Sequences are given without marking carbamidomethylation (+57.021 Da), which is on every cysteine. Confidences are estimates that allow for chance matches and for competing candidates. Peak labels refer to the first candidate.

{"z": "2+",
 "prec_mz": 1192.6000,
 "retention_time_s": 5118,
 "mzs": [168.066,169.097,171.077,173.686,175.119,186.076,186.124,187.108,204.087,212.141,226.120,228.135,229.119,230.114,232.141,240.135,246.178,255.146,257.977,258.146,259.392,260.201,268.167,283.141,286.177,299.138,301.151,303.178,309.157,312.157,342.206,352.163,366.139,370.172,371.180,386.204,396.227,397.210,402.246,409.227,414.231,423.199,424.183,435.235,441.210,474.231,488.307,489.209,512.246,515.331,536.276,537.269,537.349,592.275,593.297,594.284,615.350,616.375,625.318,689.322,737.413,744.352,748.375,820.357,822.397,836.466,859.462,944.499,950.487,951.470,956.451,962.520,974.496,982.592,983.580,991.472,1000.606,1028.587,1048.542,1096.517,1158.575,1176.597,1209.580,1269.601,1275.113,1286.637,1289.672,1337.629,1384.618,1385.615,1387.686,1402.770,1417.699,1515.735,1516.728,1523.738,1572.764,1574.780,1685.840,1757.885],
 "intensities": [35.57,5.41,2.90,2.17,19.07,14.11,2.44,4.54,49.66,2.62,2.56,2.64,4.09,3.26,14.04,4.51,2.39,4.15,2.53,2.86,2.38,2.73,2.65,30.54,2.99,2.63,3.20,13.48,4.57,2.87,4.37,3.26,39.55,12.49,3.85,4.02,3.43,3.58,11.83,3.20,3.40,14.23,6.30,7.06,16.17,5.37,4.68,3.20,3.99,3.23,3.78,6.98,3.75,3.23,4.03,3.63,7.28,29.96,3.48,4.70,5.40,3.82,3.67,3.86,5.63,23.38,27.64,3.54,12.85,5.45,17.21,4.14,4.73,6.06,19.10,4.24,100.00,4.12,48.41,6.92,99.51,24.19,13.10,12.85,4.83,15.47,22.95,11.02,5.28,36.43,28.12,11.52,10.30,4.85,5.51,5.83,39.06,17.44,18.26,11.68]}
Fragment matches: y1+ +R 175.119; y2+ +Q 303.178; y3+ +V 402.246; y4+ +L 515.331; y5+ +T 616.375; y7+ +QD 859.462; y8+ +D 974.496; y10+ +PS 1158.575; y11+ +Q 1286.637; y12+ +T 1387.686; y13+ +Q 1515.735; y14+ +G 1572.764; y15+ +L 1685.840; b2+ +SV 187.108; b3+ +A 258.146; y11-NH3+ 1269.601; b2-H2O+ 169.097; b3-H2O+ 240.135; int VAP 268.167; int PAN 283.141; int PANS 370.172; int NSAL 386.204; int PANSA 441.210; y13+ 13C 1516.728
Likeliest peptide: SVAPANSALGQTQPSDQDTLVQR selected as M+1 - leaning; SVAPAN(+0.98)SALGQTQPSDQDTLVQR - doubtful
Protein's organism: Homo sapiens

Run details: The sample was prepared from Homo sapiens. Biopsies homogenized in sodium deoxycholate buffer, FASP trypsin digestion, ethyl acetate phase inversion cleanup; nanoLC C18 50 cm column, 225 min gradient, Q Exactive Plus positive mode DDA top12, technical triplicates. The sample: material: colon mucosa biopsy (sigmoid); clinical group: ulcerative colitis (non-inflamed tissue); method: nanoLC C18, Q Exactive Plus, positive DDA, label-free. The fragmentation method was HCD.